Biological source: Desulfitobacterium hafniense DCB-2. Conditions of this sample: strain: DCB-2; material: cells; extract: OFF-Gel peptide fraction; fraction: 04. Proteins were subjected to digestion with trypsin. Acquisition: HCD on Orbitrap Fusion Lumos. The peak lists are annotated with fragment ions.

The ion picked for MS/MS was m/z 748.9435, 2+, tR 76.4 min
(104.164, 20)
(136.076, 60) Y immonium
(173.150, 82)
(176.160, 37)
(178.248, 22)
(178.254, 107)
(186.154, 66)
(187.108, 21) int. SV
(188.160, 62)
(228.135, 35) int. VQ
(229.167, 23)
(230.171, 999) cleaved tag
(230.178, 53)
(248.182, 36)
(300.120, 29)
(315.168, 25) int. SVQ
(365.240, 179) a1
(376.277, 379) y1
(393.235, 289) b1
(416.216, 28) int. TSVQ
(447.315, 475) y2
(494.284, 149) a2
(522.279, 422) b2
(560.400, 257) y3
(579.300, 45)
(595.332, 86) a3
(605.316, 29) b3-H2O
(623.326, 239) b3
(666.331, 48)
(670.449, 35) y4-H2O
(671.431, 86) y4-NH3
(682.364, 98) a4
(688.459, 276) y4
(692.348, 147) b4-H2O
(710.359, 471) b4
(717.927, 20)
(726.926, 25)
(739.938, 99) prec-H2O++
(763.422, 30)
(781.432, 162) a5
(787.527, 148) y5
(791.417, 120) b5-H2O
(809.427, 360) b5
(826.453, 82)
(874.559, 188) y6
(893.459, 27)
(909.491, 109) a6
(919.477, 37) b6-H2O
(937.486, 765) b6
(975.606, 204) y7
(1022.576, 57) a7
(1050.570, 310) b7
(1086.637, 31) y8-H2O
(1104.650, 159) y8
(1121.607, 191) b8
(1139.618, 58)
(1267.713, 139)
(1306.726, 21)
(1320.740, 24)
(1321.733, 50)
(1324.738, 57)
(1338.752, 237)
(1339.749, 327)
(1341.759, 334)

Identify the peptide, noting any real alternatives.
(+229.16)-YETSVQIAK(+229.16)
Match probability: 0.99

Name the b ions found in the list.
b1, b2, b3, b4, b5, b6, b7 and b8.

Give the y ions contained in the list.
y1, y2, y3, y4, y5, y6, y7 and y8.

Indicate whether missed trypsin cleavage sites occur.
It has none.